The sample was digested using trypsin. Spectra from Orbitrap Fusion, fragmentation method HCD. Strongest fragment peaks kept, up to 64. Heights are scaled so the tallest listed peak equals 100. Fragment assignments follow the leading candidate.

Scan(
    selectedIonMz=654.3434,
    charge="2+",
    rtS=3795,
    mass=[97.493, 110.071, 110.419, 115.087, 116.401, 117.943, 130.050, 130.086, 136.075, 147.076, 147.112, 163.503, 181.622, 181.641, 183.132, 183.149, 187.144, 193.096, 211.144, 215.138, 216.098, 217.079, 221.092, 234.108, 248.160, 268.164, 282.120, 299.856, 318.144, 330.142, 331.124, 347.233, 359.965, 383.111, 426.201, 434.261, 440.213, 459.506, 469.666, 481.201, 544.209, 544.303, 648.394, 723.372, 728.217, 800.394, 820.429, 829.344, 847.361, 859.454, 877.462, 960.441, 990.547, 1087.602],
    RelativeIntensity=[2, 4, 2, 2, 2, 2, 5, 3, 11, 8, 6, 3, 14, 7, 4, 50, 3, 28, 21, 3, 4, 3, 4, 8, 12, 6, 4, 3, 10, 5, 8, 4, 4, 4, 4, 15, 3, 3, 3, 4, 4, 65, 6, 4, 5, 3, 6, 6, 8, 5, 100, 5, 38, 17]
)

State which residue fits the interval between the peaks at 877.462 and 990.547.
The gap is 113.085, which matches leucine or isoleucine (L/I), residue mass 113.084.

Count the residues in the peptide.
13 amino acid residues.

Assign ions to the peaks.
147.112 y(1) +K; 248.160 y(2) +T; 347.233 y(3) +V; 434.261 y(4) +S; 648.394 y(6) +TI; 877.462 y(9) +GGD; 990.547 y(10) +L; 1087.602 y(11) +P; 544.303 y(11)++; 221.092 b(2) +GY; 318.144 b(3) +P; 130.086 y(1)-NH3; 859.454 y(9)-H2O; 193.096 a(2); 183.149 int(PL-CO); 187.144 int(TI-CO); 211.144 int(PL); 215.138 int(TI); 268.164 int(PLG); 331.124 int(GGDT); 440.213 int(PLGGD); 136.075 imm(Y)

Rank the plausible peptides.
GYPLGGDTISVTK (0.99)